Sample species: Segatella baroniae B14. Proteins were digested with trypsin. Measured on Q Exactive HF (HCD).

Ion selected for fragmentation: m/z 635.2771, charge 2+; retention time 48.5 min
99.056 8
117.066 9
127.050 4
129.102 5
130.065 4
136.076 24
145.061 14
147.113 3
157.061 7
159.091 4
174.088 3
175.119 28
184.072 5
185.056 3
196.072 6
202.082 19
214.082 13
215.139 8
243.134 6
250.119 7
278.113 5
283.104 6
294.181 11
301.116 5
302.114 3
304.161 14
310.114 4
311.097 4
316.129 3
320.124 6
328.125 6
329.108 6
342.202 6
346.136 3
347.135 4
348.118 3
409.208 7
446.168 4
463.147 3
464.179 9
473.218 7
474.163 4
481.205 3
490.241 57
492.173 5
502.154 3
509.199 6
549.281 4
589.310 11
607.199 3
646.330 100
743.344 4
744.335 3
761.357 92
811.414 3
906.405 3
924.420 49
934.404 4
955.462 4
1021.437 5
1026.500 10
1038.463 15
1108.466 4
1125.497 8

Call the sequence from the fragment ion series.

The neutral mass of the precursor (m/z 635.2771, 2+) is 1268.540 Da.

y ions in order from the C-terminus, measured from water plus a proton (19.018):
y1 175.119: +156.101 = R
y2 304.161: +129.042 = E
y3 490.241: +186.080 = W
y4 589.310: +99.069 = V
y5 646.330: +57.020 = G
y6 761.357: +115.027 = D
y7 924.420: +163.063 = Y
y8 1038.463: +114.043 = N
y9 1125.497: +87.034 = S
From the last y ion to the intact peptide (MH+): 144.05 = a gap, perhaps G + S

b ladder, starting at 1.007 for a proton, read from the N-terminus:
b2 145.061: +144.054 = a gap, perhaps G + S
b4 346.136: +201.075 = a gap, perhaps N + S
b5 509.199: +163.063 = Y

These singly charged ions give only part of the sequence: [144.054 Da]SNYDGVWER.

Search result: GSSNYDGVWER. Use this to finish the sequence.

Gap 144.054 -> GS (144.053)
The whole peptide comes to 1268.542 Da, against 1268.540 measured.

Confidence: near certain, 99%
Ion assignments:
* 646.330 = y5
* 761.357 = y6
* 490.241 = y3
* 924.420 = y7
* 175.119 = y1
* 136.076 = Y immonium
* 202.082 = internal SN
* 1038.463 = y8
* 304.161 = y2
* 145.061 = b2
* 214.082 = b3-H2O
* 589.310 = y4
* 117.066 = a2
* 1125.497 = y9
* 250.119 = internal NY-CO
* 473.218 = y3-NH3
* 328.125 = b4-H2O
* 329.108 = b4-NH3
* 509.199 = b5
* 1021.437 = y8-NH3
* 278.113 = internal NY
* 184.072 = internal SN-H2O
* 492.173 = b5-NH3
* 1108.466 = y9-NH3
* 159.091 = W immonium
* 743.344 = y6-H2O
* 127.050 = b2-H2O
* 346.136 = b4
* 174.088 = internal SN-CO
* 607.199 = b6-NH3
* 744.335 = y6-NH3
* 906.405 = y7-H2O
* 316.129 = internal WE
* 481.205 = a5